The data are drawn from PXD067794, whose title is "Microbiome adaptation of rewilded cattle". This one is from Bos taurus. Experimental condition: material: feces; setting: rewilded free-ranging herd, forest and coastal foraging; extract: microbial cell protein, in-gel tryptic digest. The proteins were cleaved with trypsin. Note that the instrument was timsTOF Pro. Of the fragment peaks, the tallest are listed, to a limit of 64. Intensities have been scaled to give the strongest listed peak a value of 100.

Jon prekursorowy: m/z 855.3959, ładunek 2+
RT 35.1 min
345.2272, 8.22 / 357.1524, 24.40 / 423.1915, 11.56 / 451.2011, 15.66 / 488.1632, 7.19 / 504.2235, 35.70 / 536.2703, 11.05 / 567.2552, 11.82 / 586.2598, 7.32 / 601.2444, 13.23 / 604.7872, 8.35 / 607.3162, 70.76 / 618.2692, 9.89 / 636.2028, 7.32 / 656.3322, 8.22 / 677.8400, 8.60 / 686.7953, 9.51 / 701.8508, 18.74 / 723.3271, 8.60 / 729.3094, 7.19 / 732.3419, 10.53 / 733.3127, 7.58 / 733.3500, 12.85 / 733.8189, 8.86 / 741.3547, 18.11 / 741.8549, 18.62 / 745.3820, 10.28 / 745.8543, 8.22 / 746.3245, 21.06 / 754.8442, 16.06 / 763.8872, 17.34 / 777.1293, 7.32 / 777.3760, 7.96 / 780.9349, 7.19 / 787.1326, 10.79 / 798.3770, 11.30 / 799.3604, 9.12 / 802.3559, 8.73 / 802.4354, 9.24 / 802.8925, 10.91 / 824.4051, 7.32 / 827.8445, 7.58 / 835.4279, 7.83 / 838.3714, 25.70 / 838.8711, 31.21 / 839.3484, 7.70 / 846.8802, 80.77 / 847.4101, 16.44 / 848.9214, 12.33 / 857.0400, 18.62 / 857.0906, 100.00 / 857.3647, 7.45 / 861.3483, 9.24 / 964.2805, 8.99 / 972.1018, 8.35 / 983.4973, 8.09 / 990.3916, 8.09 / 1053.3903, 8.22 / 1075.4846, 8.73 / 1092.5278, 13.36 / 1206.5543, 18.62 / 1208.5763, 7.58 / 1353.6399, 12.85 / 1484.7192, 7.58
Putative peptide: NNQFNQDELALM[+15.9949]EK
Certainty: firm, 99%
Next best: none
Mods: oxidation on M12
Chemical formula: C71H112N20O27S
Calculated monoisotopic mass: 1708.7726 Da
Mass error: +2.7 ppm
Bond coverage: 11 of 13
From protein: Tumor necrosis factor alpha-induced protein 8 (TNFAIP8, A4IF78)
Location: 88-101
Protein's organism: Bos taurus
Neutral mass: 1708.777 Da
Assigned peaks:
345.2272, 8.22 "unassigned" / 357.1524, 24.40 "b3" / 423.1915, 11.56 "y3" / 451.2011, 15.66 "unassigned" / 488.1632, 7.19 "unassigned" / 504.2235, 35.70 "b4" / 536.2703, 11.05 "y4" / 567.2552, 11.82 "unassigned" / 586.2598, 7.32 "unassigned" / 601.2444, 13.23 "b5-17" / 604.7872, 8.35 "unassigned" / 607.3162, 70.76 "y5" / 618.2692, 9.89 "b5" / 636.2028, 7.32 "unassigned" / 656.3322, 8.22 "unassigned" / 677.8400, 8.60 "unassigned" / 686.7953, 9.51 "unassigned" / 701.8508, 18.74 "unassigned" / 723.3271, 8.60 "unassigned" / 729.3094, 7.19 "b6-17" / 732.3419, 10.53 "y12-18^2" / 733.3127, 7.58 "unassigned" / 733.3500, 12.85 "unassigned" / 733.8189, 8.86 "unassigned" / 741.3547, 18.11 "y12^2" / 741.8549, 18.62 "y12^2 iso1" / 745.3820, 10.28 "unassigned" / 745.8543, 8.22 "unassigned" / 746.3245, 21.06 "b6" / 754.8442, 16.06 "unassigned" / 763.8872, 17.34 "unassigned" / 777.1293, 7.32 "unassigned" / 777.3760, 7.96 "unassigned" / 780.9349, 7.19 "unassigned" / 787.1326, 10.79 "unassigned" / 798.3770, 11.30 "y13^2" / 799.3604, 9.12 "unassigned" / 802.3559, 8.73 "unassigned" / 802.4354, 9.24 "unassigned" / 802.8925, 10.91 "unassigned" / 824.4051, 7.32 "unassigned" / 827.8445, 7.58 "unassigned" / 835.4279, 7.83 "unassigned" / 838.3714, 25.70 "unassigned" / 838.8711, 31.21 "unassigned" / 839.3484, 7.70 "unassigned" / 846.8802, 80.77 "prec-17^2" / 847.4101, 16.44 "unassigned" / 848.9214, 12.33 "unassigned" / 857.0400, 18.62 "unassigned" / 857.0906, 100.00 "unassigned" / 857.3647, 7.45 "unassigned" / 861.3483, 9.24 "b7" / 964.2805, 8.99 "unassigned" / 972.1018, 8.35 "unassigned" / 983.4973, 8.09 "unassigned" / 990.3916, 8.09 "b8" / 1053.3903, 8.22 "unassigned" / 1075.4846, 8.73 "y9-17" / 1092.5278, 13.36 "y9" / 1206.5543, 18.62 "y10" / 1208.5763, 7.58 "unassigned" / 1353.6399, 12.85 "y11" / 1484.7192, 7.58 "unassigned"